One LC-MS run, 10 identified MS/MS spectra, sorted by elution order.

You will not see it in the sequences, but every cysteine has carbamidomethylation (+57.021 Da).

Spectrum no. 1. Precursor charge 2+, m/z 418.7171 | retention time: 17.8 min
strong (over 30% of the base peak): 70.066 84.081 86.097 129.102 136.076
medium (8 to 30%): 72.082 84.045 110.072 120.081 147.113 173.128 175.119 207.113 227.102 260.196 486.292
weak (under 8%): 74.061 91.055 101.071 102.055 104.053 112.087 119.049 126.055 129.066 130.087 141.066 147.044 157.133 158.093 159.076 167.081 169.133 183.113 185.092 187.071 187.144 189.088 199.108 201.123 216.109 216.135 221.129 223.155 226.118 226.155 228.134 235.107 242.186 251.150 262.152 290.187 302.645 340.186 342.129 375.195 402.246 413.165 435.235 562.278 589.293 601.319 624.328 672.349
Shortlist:
* YADPEIK picked at isotope +1: 99%
Calculated mass: 834.4123 Da
Intensity explained: 67%
Backbone bonds with an ion: 5 of 6
Source protein: 40S ribosomal protein S4 (A0A068Y6Z3)
Species: Echinococcus multilocularis
Annotated peaks:
70.066 immonium P
84.045 immonium E-H2O
84.081 immonium K-NH3
86.097 immonium L/I
102.055 immonium E
129.102 y1-H2O
130.087 y1-NH3
136.076 immonium Y
147.113 y1
159.076 int AD-CO
187.071 int AD
199.108 int PE-CO
207.113 a2
227.102 int PE
235.107 b2
242.186 y2-H2O
260.196 y2
340.186 int PEI
342.129 int DPE
413.165 int ADPE
486.292 y4
601.319 y5
672.349 y6

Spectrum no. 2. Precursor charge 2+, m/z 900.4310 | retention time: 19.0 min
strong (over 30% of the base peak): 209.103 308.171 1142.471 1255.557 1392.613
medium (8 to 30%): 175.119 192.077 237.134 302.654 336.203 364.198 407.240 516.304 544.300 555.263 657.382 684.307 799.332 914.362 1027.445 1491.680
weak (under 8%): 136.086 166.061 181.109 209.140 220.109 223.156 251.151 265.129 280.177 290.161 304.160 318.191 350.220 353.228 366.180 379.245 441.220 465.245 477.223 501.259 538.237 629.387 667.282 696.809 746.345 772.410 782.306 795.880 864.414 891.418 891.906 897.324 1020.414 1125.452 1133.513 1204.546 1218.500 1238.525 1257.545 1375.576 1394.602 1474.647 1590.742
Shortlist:
* AHVVHIDIDDENHER picked at isotope +1: 99%
Calculated mass: 1797.8394 Da
Intensity explained: 88%
Backbone bonds with an ion: 14 of 14
Source protein: Protein disulfide-isomerase (EmuJ_000094600, A0A087VY02)
Species: Echinococcus multilocularis
Annotated peaks:
175.119 y1
181.109 a2
209.103 b2
209.140 int HV-CO
223.156 int HI-CO
237.134 int HV
251.151 int HI
280.177 a3
290.161 b3-H2O
304.160 y2
308.171 b3
336.203 int HVV
350.220 int VHI
366.180 int HID
379.245 a4
407.240 b4
441.220 y3
465.245 int VHID
516.304 a5
538.237 y4-NH3
544.300 b5
555.263 y4
629.387 a6
657.382 b6
667.282 y5-NH3
684.307 y5
696.809 y11 2+
746.345 y12 2+
772.410 b7
782.306 y6-NH3
795.880 y13 2+
799.332 y6
864.414 y14 2+
891.418 prec-NH3 2+
914.362 y7
1027.445 y8
1125.452 y9-NH3
1142.471 y9
1238.525 y10-NH3
1255.557 y10
1375.576 y11-NH3
1392.613 y11
1474.647 y12-NH3
1491.680 y12
1590.742 y13

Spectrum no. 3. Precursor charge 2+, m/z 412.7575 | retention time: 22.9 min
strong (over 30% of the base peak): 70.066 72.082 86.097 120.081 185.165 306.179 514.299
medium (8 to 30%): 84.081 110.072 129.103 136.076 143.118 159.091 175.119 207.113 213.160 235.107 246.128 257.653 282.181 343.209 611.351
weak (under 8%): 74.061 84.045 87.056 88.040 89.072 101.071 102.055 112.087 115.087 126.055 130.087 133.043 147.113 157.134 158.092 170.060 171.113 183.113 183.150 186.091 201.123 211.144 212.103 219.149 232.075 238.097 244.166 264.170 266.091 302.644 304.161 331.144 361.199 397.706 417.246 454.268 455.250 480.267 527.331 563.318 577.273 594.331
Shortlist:
* VLPPLER picked at isotope +1: 95%
Calculated mass: 822.4963 Da
Intensity explained: 65%
Backbone bonds with an ion: 5 of 6
Annotated peaks:
70.066 immonium P
72.082 immonium V
84.045 immonium E-H2O
86.097 immonium L/I
102.055 immonium E
112.087 immonium R-NH3
158.092 y1-NH3
175.119 y1
183.150 int LP-CO
185.165 a2
211.144 int LP
213.160 b2
257.653 y4 2+
304.161 y2
306.179 y5 2+
417.246 y3
514.299 y4
594.331 y5-NH3
611.351 y5

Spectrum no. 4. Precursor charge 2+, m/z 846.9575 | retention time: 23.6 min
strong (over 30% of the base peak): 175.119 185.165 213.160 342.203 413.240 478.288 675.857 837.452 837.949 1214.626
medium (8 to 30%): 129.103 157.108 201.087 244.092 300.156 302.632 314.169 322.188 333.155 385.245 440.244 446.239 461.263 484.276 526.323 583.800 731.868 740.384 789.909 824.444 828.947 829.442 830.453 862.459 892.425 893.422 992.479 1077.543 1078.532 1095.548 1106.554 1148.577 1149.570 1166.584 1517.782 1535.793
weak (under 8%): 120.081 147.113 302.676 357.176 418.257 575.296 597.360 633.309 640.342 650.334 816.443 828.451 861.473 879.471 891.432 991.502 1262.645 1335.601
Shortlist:
* LVEAIASETKGDFRR picked at isotope +1: 99%
Calculated mass: 1690.9002 Da
Intensity explained: 79%
Backbone bonds with an ion: 10 of 14
Source protein: Annexin (EmuJ_000041200, A0A087VWP5)
Species: Echinococcus multilocularis
Annotated peaks:
120.081 immonium F
157.108 y1-H2O
175.119 y1
185.165 a2
201.087 int EA
213.160 b2
300.156 int VEA
314.169 int EAI
342.203 b3
385.245 a4
413.240 b4
440.244 y7 2+
461.263 y3-NH3
478.288 y3
526.323 b5
583.800 y10 2+
597.360 b6
633.309 y5-NH3
640.342 y11 2+
650.334 y5
675.857 y12 2+
731.868 y13-NH3 2+
740.384 y13 2+
789.909 y14 2+
837.452 prec-H2O 2+
837.949 prec-NH3 2+
861.473 y7-H2O
862.459 y7-NH3
879.471 y7
991.502 y8-NH3
1077.543 y9-H2O
1078.532 y9-NH3
1095.548 y9
1148.577 y10-H2O
1149.570 y10-NH3
1166.584 y10
1214.626 b12
1262.645 y11-NH3
1517.782 b14

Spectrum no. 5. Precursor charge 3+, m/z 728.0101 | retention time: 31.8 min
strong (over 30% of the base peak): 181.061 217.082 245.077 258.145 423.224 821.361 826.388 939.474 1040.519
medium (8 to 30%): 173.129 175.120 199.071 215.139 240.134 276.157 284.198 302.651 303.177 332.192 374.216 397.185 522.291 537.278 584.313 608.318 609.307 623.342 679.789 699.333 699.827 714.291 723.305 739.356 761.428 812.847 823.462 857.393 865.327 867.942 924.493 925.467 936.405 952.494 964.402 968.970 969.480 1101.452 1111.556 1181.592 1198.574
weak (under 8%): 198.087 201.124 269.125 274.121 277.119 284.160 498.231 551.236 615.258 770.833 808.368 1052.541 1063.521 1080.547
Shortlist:
* DESDFDRVHQESLTVFEK picked at isotope +1: 99%
Calculated mass: 2180.0022 Da
Intensity explained: 54%
Backbone bonds with an ion: 13 of 17
Source protein: Endophilin B1 (EmuJ_000550800, A0A068Y7A4)
Species: Echinococcus multilocularis
Annotated peaks:
173.129 int SL-CO
201.124 int SL
215.139 int LT
217.082 a2
245.077 b2
258.145 y2-H2O
276.157 y2
277.119 int FE
423.224 y3
522.291 y4
551.236 b9 2+
609.307 y10 2+
615.258 b10 2+
623.342 y5
679.789 b11 2+
714.291 b12-H2O 2+
723.305 b12 2+
770.833 b13-H2O 2+
821.361 b14-H2O 2+
823.462 y7
865.327 b7
867.942 y14 2+
925.467 y15 2+
936.405 a8
952.494 y8
964.402 b8
968.970 y16 2+
969.480 y16 2+ 13C
1063.521 y9-NH3
1080.547 y9
1101.452 b9

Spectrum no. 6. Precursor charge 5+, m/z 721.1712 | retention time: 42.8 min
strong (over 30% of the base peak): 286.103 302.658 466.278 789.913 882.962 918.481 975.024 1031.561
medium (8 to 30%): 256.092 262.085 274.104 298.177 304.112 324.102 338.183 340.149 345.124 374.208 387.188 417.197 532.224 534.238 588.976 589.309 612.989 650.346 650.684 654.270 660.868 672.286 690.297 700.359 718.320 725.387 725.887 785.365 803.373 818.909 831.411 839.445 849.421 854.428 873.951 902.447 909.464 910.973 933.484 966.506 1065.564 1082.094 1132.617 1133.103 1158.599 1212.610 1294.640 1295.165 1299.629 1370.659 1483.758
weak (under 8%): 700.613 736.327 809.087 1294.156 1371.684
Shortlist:
* SSELDSALPLYCTTILASVEEVRPHIHDYRK picked at isotope +2: 99%
Calculated mass: 3598.8090 Da
Intensity explained: 72%
Backbone bonds with an ion: 19 of 30
Source protein: RhoGAP domain containing protein (A0A068Y5H5)
Species: Echinococcus multilocularis
Annotated peaks:
256.092 int DSA-H2O
262.085 int CT
274.104 int DSA
286.103 b3-H2O
304.112 b3
324.102 int YC
374.208 int PLY
387.188 int LDSA
417.197 b4
466.278 y3
532.224 b5
534.238 int PLYC
588.976 y14 3+
589.309 y14 3+ 13C
650.346 y16 3+
650.684 y16 3+ 13C
660.868 y10 2+
672.286 b7-H2O
690.297 b7
700.359 y5-H2O
725.387 y11 2+
725.887 y11 2+ 13C
785.365 b8-H2O
789.913 y12 2+
803.373 b8
839.445 y13 2+
873.951 y14-H2O 2+
882.962 y14 2+
909.464 y15-H2O 2+
918.481 y15 2+
966.506 y16-NH3 2+
975.024 y16 2+
1031.561 y17 2+
1065.564 y8
1082.094 y18 2+
1132.617 y19 2+
1212.610 y20 2+
1294.156 y21 2+

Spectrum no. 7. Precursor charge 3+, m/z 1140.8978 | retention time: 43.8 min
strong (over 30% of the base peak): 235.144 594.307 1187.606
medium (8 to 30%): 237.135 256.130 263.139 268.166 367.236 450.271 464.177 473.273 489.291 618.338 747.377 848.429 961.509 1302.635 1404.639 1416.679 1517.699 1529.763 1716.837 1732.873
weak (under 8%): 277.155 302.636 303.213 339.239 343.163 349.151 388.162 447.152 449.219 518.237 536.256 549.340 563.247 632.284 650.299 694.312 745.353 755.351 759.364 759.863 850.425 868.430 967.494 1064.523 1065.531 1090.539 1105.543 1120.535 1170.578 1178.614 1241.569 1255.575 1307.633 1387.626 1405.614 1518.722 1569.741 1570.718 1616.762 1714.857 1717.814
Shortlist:
* YVWSNPVNHGSYIVSSVLNDPELTEEWKR picked at isotope +2: 99%
Calculated mass: 3417.6630 Da
Intensity explained: 64%
Backbone bonds with an ion: 18 of 28
Source protein: Aspartate aminotransferase (EmuJ_000778900, A0A068Y5Z4)
Species: Echinococcus multilocularis
Annotated peaks:
235.144 a2
263.139 b2
277.155 int YI
303.213 y2
343.163 int LND
388.162 int WSN
449.219 b3
489.291 y3
518.237 b4-H2O
536.256 b4
594.307 y9 2+
618.338 y4
632.284 b5-H2O
650.299 b5
694.312 b12-NH3 2+
747.377 y5
759.364 b13 2+
759.863 b13 2+ 13C
848.429 y6
961.509 y7
1090.539 y8
1170.578 y9-NH3
1187.606 y9
1241.569 b11
1302.635 y10
1387.626 b12-NH3
1404.639 b12
1416.679 y11
1517.699 b13
1529.763 y12

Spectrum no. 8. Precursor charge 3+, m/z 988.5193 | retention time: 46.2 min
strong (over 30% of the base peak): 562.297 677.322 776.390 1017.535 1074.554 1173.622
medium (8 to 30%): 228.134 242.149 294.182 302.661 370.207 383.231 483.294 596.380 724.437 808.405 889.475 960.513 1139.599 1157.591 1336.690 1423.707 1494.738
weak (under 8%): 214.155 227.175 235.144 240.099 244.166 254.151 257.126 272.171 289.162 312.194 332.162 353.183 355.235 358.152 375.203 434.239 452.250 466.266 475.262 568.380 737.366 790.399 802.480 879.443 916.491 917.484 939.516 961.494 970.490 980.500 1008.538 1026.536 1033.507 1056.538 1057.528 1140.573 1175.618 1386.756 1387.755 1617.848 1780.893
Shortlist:
* LQQIIQSQSMPTIASYVGGALVDSSVNR picked at isotope +1: 99%
Calculated mass: 2961.5230 Da
Intensity explained: 76%
Backbone bonds with an ion: 20 of 27
Source protein: Expressed conserved protein (EmuJ_000765700, A0A068Y6F3)
Species: Echinococcus multilocularis
Annotated peaks:
214.155 a2
227.175 int II
242.149 b2
257.126 int QQ
289.162 y2
294.182 int PTI-H2O
312.194 int PTI
353.183 b3-NH3
355.235 int QII
370.207 b3
383.231 int PTIA
466.266 b4-NH3
475.262 y4
483.294 b4
562.297 y5
568.380 a5
596.380 b5
677.322 y6
724.437 b6
776.390 y7
889.475 y8
939.516 b8
960.513 y9
1008.538 b9-H2O
1017.535 y10
1056.538 y11-H2O
1057.528 y11-NH3
1074.554 y11
1139.599 b10-H2O
1140.573 b10-NH3
1157.591 b10
1173.622 y12
1336.690 y13
1423.707 y14
1494.738 y15

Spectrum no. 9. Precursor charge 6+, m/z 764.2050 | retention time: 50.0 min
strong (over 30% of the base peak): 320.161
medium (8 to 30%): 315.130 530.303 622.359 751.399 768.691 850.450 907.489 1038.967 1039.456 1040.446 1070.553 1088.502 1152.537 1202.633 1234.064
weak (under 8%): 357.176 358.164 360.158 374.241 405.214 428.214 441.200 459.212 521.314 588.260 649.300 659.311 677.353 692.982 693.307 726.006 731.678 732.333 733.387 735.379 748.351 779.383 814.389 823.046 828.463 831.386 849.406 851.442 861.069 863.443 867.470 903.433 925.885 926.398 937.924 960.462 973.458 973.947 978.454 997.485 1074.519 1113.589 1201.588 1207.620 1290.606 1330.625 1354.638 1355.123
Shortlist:
* IIAYYKDHHDMSREDAMVQYLQIAQDLEMYGVETFNIK picked at isotope +2: 90%
Calculated mass: 4577.1705 Da
Intensity explained: 68%
Backbone bonds with an ion: 17 of 37
Source protein: Antigen II/3 (elp, Q05768)
Species: Echinococcus multilocularis
Annotated peaks:
315.130 int AQD
320.161 int YGV
357.176 int QDL
358.164 int DLE
374.241 y3
405.214 int QYL
428.214 int IAQD
521.314 y4
622.359 y5
649.300 b16 3+
692.982 b17 3+
726.006 b18 3+
733.387 y6-H2O
751.399 y6
768.691 b19 3+
823.046 b20 3+
867.470 b7
903.433 b22 3+
907.489 y8
937.924 b15 2+
973.458 b16 2+
1038.967 b17 2+
1070.553 y9
1088.502 b18 2+
1152.537 b19 2+
1201.588 y10
1234.064 b20 2+
1290.606 b21 2+
1330.625 y11
1354.638 b22 2+

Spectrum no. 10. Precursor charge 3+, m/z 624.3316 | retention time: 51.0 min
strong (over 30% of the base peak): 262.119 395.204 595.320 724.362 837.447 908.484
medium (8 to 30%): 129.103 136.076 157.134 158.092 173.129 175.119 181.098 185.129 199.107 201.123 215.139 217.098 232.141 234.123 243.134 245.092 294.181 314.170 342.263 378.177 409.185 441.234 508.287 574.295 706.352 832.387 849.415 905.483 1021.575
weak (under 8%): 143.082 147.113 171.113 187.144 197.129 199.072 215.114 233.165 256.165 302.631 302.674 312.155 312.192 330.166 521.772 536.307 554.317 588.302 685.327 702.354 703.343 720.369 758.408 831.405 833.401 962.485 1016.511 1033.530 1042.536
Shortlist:
* FNFPTLELALESIYGR picked at isotope +1: 99%
Calculated mass: 1868.9672 Da
Intensity explained: 85%
Backbone bonds with an ion: 12 of 15
Source protein: Epimerase family protein sdr39u1 (EmuJ_000708500, A0A068Y435)
Species: Echinococcus multilocularis
Annotated peaks:
136.076 immonium Y
157.134 int LA-CO
158.092 y1-NH3
171.113 int PT-CO
173.129 int SI-CO
175.119 y1
181.098 int PT-H2O
185.129 int LA
187.144 int TL-CO
197.129 int TL-H2O
199.107 int PT
201.123 int SI
215.114 y2-NH3
215.139 int TL
232.141 y2
234.123 a2
243.134 int LE
245.092 b2-NH3
262.119 b2
294.181 int PTL-H2O
312.155 int LES-H2O
312.192 int PTL
314.170 int ELA
330.166 int LES
378.177 y3-NH3
395.204 y3
409.185 b3
441.234 int PTLE
508.287 y4
554.317 int PTLEL
595.320 y5
703.343 b6-NH3
706.352 y6-H2O
720.369 b6
724.362 y6
831.405 b7-H2O
832.387 b7-NH3
837.447 y7
849.415 b7
908.484 y8
1016.511 b9-NH3
1021.575 y9
1033.530 b9

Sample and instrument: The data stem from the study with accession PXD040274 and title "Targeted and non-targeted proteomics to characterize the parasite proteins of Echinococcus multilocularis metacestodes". The origin of the sample is Echinococcus multilocularis. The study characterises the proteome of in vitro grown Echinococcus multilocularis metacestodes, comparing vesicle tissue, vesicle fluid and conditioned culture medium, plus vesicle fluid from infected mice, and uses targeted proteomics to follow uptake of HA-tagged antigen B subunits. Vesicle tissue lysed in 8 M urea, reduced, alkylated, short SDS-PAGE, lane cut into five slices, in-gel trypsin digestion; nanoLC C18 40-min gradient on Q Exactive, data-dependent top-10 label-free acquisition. Sample conditions: material: metacestode vesicle tissue; method: nanoLC C18, Q Exactive, data-dependent label-free. Protease for the digest: trypsin. Fragmentation = HCD.